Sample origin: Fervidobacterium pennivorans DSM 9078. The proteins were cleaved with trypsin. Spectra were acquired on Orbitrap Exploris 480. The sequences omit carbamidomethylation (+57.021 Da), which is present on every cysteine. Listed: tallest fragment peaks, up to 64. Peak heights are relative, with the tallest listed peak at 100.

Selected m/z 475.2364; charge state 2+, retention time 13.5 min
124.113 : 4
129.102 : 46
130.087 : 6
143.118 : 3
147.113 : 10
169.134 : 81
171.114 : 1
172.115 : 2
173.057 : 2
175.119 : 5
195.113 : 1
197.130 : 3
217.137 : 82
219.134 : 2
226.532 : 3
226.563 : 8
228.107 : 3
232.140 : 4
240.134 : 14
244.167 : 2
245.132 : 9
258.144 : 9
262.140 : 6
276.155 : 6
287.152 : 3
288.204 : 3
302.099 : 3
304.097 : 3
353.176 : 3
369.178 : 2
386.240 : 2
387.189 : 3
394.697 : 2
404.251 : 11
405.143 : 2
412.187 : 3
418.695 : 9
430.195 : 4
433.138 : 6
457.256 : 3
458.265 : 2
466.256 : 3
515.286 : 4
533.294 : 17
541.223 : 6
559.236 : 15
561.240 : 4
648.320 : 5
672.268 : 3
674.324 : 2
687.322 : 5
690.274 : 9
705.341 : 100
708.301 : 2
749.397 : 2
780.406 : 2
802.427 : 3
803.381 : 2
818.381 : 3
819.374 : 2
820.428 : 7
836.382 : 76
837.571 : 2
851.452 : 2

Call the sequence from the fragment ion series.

In neutral form, the 2+ precursor at m/z 475.2364 has a mass of 948.458 Da.

From a start of water plus a proton (19.018), the y ions read from the C-terminal end:
y1 147.113: +128.095 = K
y2 276.155: +129.042 = E
y3 404.251: +128.096 = K
y4 533.294: +129.043 = E
y5 648.320: +115.026 = D
y6 705.341: +57.021 = G
y7 836.382: +131.041 = M
Interval from the last y ion to the full peptide (MH+): 113.08 = L/I

b ions in order from the N-terminus, measured from a proton (1.007):
b2 245.132: +244.125 = a gap (could be F + P, or L/I + M, in either order)
b ion 674.324: +429.192 = unidentified residues
MH+ - H2O - last b ion: 257.13 = a gap (could be A + W, or E + K, or R + T, in either order)

Match: IMGDEKEK, calculated mass 948.459 Da. The mass differences alone cannot distinguish L from I.

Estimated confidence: 99%
Peaks accounted for: 129.102 is y1-18; 130.087 is y1-17; 147.113 is y1; 173.057 is internal-GD; 217.137 is a2; 245.132 is b2; 258.144 is y2-18; 276.155 is y2; 302.099 is internal-GDE; 304.097 is internal-MGD; 353.176 is y6^2; 369.178 is internal-EKE-18; 386.240 is y3-18; 387.189 is internal-EKE; 404.251 is y3; 418.695 is y7^2; 430.195 is internal-GDEK; 433.138 is internal-MGDE; 515.286 is y4-18; 533.294 is y4; 648.320 is y5; 674.324 is b6; 705.341 is y6; 836.382 is y7